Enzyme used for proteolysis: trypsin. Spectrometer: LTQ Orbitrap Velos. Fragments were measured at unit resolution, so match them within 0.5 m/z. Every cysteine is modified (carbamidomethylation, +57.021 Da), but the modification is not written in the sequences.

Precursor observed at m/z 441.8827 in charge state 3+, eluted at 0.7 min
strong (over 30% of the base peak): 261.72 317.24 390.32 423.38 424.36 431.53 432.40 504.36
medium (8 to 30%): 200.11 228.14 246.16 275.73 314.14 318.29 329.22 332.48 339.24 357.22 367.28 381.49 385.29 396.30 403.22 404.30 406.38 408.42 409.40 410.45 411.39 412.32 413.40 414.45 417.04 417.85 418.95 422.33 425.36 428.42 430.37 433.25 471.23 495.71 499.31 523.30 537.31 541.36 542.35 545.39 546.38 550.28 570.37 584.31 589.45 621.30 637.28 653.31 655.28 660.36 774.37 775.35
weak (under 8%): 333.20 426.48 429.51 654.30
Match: HGHAFNDLDLGK, 99%
Modifications: none
Calculated mass: 1322.6367 Da
Error: -7.9 ppm
Explained intensity: 34%
Bond coverage: 7 of 11
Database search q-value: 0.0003
Order not fixed by the main ion series: H1-A4, L10-G11
Ions assigned: y3 +LGK at 317.24, y4 +D at 432.40, y5 +L at 545.39, y6 +D at 660.36, y7 +N at 774.37, b4 at 403.22, b5 +F at 550.28, b5²⁺ at 275.73, b7²⁺ +ND at 390.32, b9²⁺ +LD at 504.36, b11²⁺ +LG at 589.45, b3-H2O at 314.14, b4 13C at 404.30, y4 13C at 433.25, y5 13C at 546.38, y7 13C at 775.35